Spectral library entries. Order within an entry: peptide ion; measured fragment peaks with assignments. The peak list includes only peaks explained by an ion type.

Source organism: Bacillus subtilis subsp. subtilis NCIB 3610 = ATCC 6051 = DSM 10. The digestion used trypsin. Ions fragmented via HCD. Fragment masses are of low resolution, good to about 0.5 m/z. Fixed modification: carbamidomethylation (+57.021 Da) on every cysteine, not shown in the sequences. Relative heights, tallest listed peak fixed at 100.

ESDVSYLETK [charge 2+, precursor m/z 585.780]
248.2 37 y2
314.1 16 b3-H2O
332.1 11 b3
359.1 18 y3-H2O
377.1 18 y3
472.2 21 y4-H2O
490.1 30 y4
500.2 12 b5-H2O
653.2 40 y5
740.4 100 y6
741.3 15 y6+i
954.4 22 y8
Confidence in the match: 99%